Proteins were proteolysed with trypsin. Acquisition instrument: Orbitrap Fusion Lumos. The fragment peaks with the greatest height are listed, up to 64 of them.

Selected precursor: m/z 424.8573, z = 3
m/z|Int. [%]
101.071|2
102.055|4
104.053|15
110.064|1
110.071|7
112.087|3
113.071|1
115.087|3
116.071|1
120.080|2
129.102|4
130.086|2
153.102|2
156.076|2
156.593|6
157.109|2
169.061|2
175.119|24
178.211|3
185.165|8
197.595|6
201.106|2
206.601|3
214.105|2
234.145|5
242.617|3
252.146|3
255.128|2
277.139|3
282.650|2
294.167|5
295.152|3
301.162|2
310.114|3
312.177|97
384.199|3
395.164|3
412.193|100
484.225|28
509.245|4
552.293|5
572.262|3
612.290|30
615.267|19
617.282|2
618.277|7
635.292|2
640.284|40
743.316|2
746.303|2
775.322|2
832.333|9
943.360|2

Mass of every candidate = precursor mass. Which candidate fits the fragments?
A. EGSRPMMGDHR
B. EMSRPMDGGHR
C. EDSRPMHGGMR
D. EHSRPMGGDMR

EGSRPMMGDHR, labeled A. Compare the matched b and y ions: 9 for A, 4 for B, 2 for C and 2 for D.

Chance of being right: 0.99
Assigned peaks:
102.055  a1+
104.053  imm. M
110.071  imm. H
112.087  imm. R-NH3
156.593  y2++
157.109  y1-H2O+
169.061  b2-H2O+
175.119  y1+
206.601  b4-H2O++
214.105  y3++
242.617  y4++
255.128  b5-H2O++
294.167  y2-H2O+
295.152  y2-NH3+
301.162  int. GSR
310.114  int. GDH
312.177  y2+
412.193  b4-H2O+
484.225  y4+
509.245  b5-H2O+
572.262  y10++
615.267  y5+
640.284  b6-H2O+
746.303  y6+